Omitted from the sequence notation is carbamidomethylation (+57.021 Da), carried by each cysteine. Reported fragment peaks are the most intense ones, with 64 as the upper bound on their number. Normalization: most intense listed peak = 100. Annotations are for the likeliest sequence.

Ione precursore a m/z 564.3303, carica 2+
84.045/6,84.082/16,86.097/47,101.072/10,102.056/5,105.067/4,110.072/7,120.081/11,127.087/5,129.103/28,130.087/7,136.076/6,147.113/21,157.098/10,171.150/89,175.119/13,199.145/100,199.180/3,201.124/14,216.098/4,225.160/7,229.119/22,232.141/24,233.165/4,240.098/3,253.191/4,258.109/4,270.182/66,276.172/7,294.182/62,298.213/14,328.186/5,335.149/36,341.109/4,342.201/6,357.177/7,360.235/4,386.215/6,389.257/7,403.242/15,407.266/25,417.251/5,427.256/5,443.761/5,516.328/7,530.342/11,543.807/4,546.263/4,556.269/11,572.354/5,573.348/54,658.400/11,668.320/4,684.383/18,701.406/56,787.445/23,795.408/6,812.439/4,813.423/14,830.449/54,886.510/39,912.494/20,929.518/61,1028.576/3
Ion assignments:
- 175.119: y1 +R
- 232.141: y2 +G
- 403.242: y3 +K(+43.01)
- 516.328: y4 +I
- 573.348: y5 +G
- 701.406: y6 +Q
- 830.449: y7 +E
- 929.518: y8 +V
- 199.145: b2 +VV
- 298.213: b3 +V
- 427.256: b4 +E
- 386.215: y3-17
- 684.383: y6-17
- 812.439: y7-18
- 813.423: y7-17
- 912.494: y8-17
- 171.150: a2
- 201.124: VE-28 internal
- 229.119: VE internal
- 240.098: EQ-18 internal
- 258.109: EQ internal
- 328.186: VVE internal
- 357.177: VEQ internal
- 84.045: E-18 immonium
- 86.097: L/I immonium
- 101.072: Q immonium
- 102.056: E immonium
Leading candidate: VVVEQGIK(+43.01)GR
Reliability: high, 90%
Competing matches: none in contention
Calculated monoisotopic mass: 1126.6459 Da
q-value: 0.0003
Order not fixed by the main ion series: none

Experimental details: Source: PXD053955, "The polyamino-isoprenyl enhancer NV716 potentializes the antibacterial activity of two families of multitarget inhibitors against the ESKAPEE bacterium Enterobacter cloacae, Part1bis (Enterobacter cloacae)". Organism: Enterobacter cloacae. Recorded for this sample: strain: ATCC 23355; material: cell lysate; extract: streptavidin enrichment of click-labelled proteins. Digestion: trypsin. Instrument: Q Exactive Plus. Fragment peaks have been charge-reduced to 1+ wherever their charge could be determined.